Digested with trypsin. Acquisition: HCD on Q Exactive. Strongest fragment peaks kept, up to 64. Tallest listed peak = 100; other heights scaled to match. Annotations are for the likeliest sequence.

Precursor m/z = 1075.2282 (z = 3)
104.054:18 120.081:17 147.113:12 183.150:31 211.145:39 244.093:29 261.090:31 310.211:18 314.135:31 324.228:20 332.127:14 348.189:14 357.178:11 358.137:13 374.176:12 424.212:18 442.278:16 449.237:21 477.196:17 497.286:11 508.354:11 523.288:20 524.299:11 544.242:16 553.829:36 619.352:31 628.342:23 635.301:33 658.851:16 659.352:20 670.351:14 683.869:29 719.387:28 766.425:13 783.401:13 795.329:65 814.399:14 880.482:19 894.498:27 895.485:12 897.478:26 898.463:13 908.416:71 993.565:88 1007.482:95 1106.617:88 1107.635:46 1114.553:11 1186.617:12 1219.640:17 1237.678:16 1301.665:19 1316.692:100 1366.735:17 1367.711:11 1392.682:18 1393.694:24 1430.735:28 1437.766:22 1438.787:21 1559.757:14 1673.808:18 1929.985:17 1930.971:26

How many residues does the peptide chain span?
The peptide has 30 residues.

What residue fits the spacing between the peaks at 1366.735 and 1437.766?
A difference of 71.031 is observed; it matches alanine (A), residue mass 71.037.

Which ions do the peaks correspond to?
[(147.113, "y1"), (348.189, "y4"), (449.237, "y5"), (635.301, "y7"), (795.329, "y8"), (908.416, "y9"), (1007.482, "y10"), (1219.640, "y12"), (1316.692, "y13"), (658.851, "y13(2+)"), (1430.735, "y14"), (1673.808, "y16"), (211.145, "b2"), (324.228, "b3"), (508.354, "b5"), (894.498, "b8"), (993.565, "b9"), (1237.678, "b11"), (1366.735, "b12"), (1437.766, "b13"), (183.150, "a2"), (244.093, "int NE"), (261.090, "int ME"), (310.211, "int PIV"), (332.127, "int MEA"), (357.178, "int EQV"), (358.137, "int NEN"), (374.176, "int IME"), (104.054, "imm. M"), (659.352, "y13(2+)+i")]

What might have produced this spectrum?
LPILAEEQVIMEAINENPIVVIC[Carbamidomethyl]GETGSGK
Confidence: high

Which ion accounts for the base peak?
The signal at m/z 1316.692 corresponds to y13, namely the last 13 residues (PIVVICGETGSGK), charge 1+.